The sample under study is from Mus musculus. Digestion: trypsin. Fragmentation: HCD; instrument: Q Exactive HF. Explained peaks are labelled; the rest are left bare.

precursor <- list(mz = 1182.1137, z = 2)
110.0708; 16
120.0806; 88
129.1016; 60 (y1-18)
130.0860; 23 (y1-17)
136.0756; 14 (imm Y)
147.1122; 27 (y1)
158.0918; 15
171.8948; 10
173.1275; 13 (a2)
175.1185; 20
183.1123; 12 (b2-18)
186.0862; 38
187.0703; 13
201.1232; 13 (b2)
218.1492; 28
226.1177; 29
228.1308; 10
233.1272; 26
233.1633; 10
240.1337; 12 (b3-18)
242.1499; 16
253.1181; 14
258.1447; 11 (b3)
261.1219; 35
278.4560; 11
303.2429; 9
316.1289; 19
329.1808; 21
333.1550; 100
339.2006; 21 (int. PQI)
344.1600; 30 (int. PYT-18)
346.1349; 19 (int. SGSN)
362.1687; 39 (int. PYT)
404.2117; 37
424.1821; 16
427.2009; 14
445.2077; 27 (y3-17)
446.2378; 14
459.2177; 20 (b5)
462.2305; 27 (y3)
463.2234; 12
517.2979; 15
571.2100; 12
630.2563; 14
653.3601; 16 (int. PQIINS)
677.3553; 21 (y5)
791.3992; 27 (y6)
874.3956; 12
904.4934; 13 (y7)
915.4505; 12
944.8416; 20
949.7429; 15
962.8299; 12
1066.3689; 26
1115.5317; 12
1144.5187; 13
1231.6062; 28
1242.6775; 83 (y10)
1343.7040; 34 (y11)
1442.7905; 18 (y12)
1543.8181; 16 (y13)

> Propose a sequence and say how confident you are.
LSGSNPYTTVTPQIINSKWEK, confident, 99%

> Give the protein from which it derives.
Alpha-actinin-4 (Actn4, P57780), residues 606 to 626.

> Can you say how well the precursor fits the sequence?
Since the calculated m/z is 1182.1157, the error works out to -1.7 ppm.